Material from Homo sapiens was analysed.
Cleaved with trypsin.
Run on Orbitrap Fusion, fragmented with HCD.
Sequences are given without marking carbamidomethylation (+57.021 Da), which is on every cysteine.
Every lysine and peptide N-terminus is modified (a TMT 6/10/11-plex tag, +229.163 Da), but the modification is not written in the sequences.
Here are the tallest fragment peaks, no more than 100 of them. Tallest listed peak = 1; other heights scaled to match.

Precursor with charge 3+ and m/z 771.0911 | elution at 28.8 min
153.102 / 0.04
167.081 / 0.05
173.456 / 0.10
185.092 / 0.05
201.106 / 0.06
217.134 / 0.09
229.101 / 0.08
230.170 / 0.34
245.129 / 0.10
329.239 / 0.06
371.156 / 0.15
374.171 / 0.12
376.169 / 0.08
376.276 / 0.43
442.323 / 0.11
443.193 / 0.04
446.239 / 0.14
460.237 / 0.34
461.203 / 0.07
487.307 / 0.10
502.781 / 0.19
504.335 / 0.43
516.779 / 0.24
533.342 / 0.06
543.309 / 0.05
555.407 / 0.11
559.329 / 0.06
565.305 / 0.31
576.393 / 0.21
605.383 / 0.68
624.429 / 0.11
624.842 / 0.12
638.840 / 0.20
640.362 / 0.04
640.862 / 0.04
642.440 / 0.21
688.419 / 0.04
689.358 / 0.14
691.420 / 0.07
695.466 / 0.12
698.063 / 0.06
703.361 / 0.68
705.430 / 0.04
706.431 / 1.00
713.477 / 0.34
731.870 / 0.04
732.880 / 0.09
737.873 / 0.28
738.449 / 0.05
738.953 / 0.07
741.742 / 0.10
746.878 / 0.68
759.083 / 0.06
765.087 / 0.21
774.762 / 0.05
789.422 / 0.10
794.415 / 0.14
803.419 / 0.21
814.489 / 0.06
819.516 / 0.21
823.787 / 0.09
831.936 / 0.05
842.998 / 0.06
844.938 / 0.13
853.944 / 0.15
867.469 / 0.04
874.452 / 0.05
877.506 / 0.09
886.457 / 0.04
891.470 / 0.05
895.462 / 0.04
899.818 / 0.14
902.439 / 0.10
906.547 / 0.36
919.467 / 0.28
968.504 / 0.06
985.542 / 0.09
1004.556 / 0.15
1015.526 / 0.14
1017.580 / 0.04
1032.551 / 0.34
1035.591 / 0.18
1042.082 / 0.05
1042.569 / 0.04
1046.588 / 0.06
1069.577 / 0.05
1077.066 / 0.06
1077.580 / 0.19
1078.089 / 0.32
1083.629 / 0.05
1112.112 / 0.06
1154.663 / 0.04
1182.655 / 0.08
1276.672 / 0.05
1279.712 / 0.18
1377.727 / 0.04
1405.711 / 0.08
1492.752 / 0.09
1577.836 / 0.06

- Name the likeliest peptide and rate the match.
  FRPCEIPFESLTTQK - 99%

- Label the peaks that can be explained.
  376.276 -> y1 | 504.335 -> y2 | 605.383 -> y3 | 706.431 -> y4 | 819.516 -> y5 | 906.547 -> y6 | 1035.591 -> y7 | 1182.655 -> y8 | 1279.712 -> y9 | 640.362 -> y9 2+ | 533.342 -> b2 | 919.467 -> b5 | 460.237 -> b5 2+ | 1032.551 -> b6 | 516.779 -> b6 2+ | 565.305 -> b7 2+ | 1276.672 -> b8 | 638.840 -> b8 2+ | 1405.711 -> b9 | 703.361 -> b9 2+ | 1492.752 -> b10 | 746.878 -> b10 2+ | 803.419 -> b11 2+ | 853.944 -> b12 2+ | 968.504 -> b14 2+ | 487.307 -> y2-NH3 | 688.419 -> y4-H2O | 1017.580 -> y7-H2O | 902.439 -> b5-NH3 | 1015.526 -> b6-NH3 | 737.873 -> b10-H2O 2+ | 794.415 -> b11-H2O 2+ | 844.938 -> b12-H2O 2+ | 895.462 -> b13-H2O 2+ | 891.470 -> a5 | 1004.556 -> a6 | 1377.727 -> a9 | 765.087 -> precursor-H2O 3+ | 217.134 -> int PF-CO | 245.129 -> int PF | 374.171 -> int PFE | 461.203 -> int PFES | 230.170 -> intact tag | 640.862 -> y9 2+ iso1

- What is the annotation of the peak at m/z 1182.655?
  That's y8 at m/z 1182.655, in other words the last 8 residues (FESLTTQK), charge 1+.

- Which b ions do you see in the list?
  b2, b5, b6, b7, b8, b9, b10, b11, b12 and b14.

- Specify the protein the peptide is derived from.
  Stabilizer of axonemal microtubules 1 (SAXO1, Q8IYX7), residues 227 to 241.

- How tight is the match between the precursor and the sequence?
  Expected m/z 771.0889; deviation +2.9 ppm.